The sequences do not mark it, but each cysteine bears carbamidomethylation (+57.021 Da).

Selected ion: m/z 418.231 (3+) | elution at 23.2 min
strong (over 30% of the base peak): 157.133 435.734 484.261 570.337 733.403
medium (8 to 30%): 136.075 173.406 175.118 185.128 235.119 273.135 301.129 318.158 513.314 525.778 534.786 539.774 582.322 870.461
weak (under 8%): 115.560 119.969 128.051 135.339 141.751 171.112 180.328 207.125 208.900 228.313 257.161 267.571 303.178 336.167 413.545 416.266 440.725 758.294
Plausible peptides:
* ALTPHYGPLQR (prob. 99%)
Formula: C57H89N17O15; Calculated monoisotopic mass: 1251.6724 Da; Intensity explained: 86%; Backbone bonds with an ion: 9 of 10; From protein: L-glutamate gamma-semialdehyde dehydrogenase (rocA2, A0A0D8FUP3); Species: Ferrimicrobium acidiphilum; Precursor neutral mass: 1251.671 Da; Cleavage: one end was not made by the enzyme; Residues whose order the peaks leave open: A1-L2
Marked peaks: 175.118 y(1)+; 303.178 y(2)+; 416.266 y(3)+; 513.314 y(4)+; 257.161 y(4)++; 570.337 y(5)+; 733.403 y(6)+; 870.461 y(7)+; 435.734 y(7)++; 484.261 y(8)++; 534.786 y(9)++; 185.128 b(2)+; 525.778 y(9)-H2O++; 582.322 y(10)-H2O++; 157.133 a(2)+; 207.125 int. PH-CO; 235.119 int. PH; 273.135 int. HY-CO; 301.129 int. HY; 318.158 int. TPH-H2O; 336.167 int. TPH; 136.075 imm(Y)

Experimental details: organism=Ferrimicrobium acidiphilum DSM 19497. Sample details: strain: DSM 19497; material: cells. Digestion of the proteins employed trypsin. MS instrument: Orbitrap Fusion | fragmentation: HCD.